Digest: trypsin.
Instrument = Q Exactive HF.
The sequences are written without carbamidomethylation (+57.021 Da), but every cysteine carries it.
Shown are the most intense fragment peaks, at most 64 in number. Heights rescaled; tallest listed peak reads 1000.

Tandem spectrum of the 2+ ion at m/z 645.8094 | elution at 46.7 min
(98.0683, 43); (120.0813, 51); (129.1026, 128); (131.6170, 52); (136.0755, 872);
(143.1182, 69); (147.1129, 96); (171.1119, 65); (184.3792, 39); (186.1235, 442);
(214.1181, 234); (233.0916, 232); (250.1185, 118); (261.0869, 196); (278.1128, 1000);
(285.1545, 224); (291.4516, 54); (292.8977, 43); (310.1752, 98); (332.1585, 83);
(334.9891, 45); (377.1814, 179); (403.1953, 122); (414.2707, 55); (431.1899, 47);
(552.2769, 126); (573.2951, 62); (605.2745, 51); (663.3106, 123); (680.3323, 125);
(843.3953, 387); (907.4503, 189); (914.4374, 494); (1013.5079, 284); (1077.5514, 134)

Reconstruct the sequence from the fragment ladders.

Charge 2+ and m/z 645.8094 put the neutral mass of the precursor at 1289.604 Da.

y-ion ladder, read starting at the C-terminus, from H2O plus a proton (19.018):
y1 147.1129: +128.0951 = K
y2 310.1752: +163.0623 = Y
y4 552.2769: +242.1017 = a mass that would fit N + Q
y5 680.3323: +128.0554 = Q
y6 843.3953: +163.0630 = Y
y7 914.4374: +71.0421 = A
y8 1013.5079: +99.0705 = V
Gap between the last y ion and the whole peptide (MH+): 277.10 = a mass that would fit N + Y

For the b series, read from the N-terminus and start from a proton (1.007):
b2 278.1128: +277.1055 = a mass that would fit N + Y
b3 377.1814: +99.0686 = V

These steps get as far as {277.1055}VAYQ{242.1017}YK, leaving the gaps open.

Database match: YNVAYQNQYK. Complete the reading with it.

277.1055 Da is YN, whose residues add up to 277.106.
242.1017 Da is NQ, whose residues add up to 242.102.
Peptide mass: 1289.604 Da (calculated).

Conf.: 99%
Peak identities: y1-18 (129.1026), imm. Y (136.0755), internal-VA-28 (143.1182), y1 (147.1129), internal-VA (171.1119), internal-NV-28 (186.1235), internal-NV (214.1181), a2 (250.1185), b2-17 (261.0869), b2 (278.1128), internal-NVA (285.1545), y2 (310.1752), y5-17^2 (332.1585), b3 (377.1814), b4-17 (431.1899), y4 (552.2769), y5-17 (663.3106), y5 (680.3323), y6 (843.3953), y7 (914.4374), y8 (1013.5079)